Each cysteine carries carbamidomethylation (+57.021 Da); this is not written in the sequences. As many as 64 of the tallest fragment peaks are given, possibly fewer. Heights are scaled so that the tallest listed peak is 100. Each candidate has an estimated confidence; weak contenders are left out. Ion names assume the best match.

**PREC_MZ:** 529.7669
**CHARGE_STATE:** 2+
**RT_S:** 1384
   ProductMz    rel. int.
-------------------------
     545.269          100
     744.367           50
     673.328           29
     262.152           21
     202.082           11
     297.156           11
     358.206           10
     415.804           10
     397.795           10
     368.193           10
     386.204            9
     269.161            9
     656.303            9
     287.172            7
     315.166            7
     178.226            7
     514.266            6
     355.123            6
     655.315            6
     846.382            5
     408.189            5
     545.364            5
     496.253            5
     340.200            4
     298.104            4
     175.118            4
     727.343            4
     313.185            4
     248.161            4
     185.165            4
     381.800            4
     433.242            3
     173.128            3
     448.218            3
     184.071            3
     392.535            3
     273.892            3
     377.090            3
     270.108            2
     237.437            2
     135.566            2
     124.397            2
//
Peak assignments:
  175.118 y1
  262.152 y2
  448.218 y4
  545.269 y5
  673.328 y6
  744.367 y7
  202.082 b3
  315.166 b4
  386.204 b5
  514.266 b6
  655.315 y6-H2O
  656.303 y6-NH3
  727.343 y7-NH3
  184.071 b3-H2O
  297.156 b4-H2O
  368.193 b5-H2O
  496.253 b6-H2O
  287.172 a4
  358.206 a5
Top hit: GGSLAQPADSR
How sure: 99%
Other candidates: none
Mods: none
Error: +3.8 ppm
Explained intensity: 75%
Neutral mass: 1057.519 Da

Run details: Enzyme used for proteolysis: trypsin. Fragment spectra were generated by HCD and measured on Orbitrap Fusion Lumos.